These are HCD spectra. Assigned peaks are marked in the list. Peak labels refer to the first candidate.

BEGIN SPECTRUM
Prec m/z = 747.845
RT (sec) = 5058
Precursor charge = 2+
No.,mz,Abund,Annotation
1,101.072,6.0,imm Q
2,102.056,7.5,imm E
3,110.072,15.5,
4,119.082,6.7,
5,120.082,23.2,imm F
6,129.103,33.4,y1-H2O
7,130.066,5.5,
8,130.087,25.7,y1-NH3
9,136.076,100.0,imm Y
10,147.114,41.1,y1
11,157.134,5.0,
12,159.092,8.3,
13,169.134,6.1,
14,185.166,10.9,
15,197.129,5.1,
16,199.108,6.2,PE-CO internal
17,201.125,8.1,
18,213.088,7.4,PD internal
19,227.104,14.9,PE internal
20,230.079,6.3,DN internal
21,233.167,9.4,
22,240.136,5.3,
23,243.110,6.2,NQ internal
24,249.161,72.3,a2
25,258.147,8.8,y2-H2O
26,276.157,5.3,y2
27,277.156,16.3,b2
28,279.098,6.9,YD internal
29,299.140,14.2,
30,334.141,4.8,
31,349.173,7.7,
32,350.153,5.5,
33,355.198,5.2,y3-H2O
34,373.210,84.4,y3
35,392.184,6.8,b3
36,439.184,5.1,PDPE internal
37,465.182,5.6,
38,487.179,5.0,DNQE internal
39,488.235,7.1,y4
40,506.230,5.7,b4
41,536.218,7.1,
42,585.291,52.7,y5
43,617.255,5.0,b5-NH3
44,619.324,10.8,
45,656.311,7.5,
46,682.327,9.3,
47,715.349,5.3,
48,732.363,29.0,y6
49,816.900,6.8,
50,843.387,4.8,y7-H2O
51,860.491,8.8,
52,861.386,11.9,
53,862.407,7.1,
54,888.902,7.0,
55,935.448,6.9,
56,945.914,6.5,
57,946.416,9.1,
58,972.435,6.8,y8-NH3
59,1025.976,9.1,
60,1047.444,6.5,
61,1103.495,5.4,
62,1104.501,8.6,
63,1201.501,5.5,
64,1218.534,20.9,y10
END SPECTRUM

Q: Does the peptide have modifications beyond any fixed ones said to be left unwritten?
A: No modifications to list.

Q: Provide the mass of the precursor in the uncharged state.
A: (m/z − 1.00728) × 2 = 1493.675 Da.

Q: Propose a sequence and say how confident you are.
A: LYDNQEFPDPEK [very high, 99%]